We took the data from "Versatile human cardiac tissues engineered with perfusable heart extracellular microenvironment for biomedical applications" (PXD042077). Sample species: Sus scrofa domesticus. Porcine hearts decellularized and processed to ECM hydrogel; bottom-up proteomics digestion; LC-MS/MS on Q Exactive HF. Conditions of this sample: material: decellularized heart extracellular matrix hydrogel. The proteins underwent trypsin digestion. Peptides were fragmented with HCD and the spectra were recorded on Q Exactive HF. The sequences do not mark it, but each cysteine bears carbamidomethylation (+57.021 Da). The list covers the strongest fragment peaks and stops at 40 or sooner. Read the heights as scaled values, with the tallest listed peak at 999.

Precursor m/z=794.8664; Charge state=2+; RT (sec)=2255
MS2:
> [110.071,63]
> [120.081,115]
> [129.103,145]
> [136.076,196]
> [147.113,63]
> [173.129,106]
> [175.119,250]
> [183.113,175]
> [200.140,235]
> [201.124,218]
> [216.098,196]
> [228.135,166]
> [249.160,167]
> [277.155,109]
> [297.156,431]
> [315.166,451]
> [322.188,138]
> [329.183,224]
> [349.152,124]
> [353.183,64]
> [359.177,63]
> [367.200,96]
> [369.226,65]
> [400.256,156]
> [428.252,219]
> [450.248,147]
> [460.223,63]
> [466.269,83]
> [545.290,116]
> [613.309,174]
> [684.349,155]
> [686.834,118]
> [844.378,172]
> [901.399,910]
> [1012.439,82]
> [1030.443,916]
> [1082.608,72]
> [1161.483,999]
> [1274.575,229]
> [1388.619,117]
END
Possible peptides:
1) VTNLMEGCAYQFR	confident
Chemical formula: C68H105N19O21S2
Theoretical neutral mass: 1587.7174 Da
Backbone bonds with an ion: 11 of 12
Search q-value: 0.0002
Measured neutral mass: 1587.718 Da
Order taken from the database: V1-T2
Marked peaks:
m/z 120.081: immonium F
m/z 136.076: immonium Y
m/z 173.129: a2
m/z 175.119: y1
m/z 183.113: b2-H2O
m/z 200.140: int NL-CO
m/z 201.124: b2
m/z 216.098: int TN
m/z 228.135: int NL
m/z 297.156: b3-H2O
m/z 315.166: b3
m/z 322.188: y2
m/z 329.183: int TNL
m/z 359.177: int NLM
m/z 400.256: a4
m/z 428.252: b4
m/z 450.248: y3
m/z 460.223: int TNLM
m/z 613.309: y4
m/z 684.349: y5
m/z 844.378: y6
m/z 901.399: y7
m/z 1012.439: y8-H2O
m/z 1030.443: y8
m/z 1161.483: y9
m/z 1274.575: y10
m/z 1388.619: y11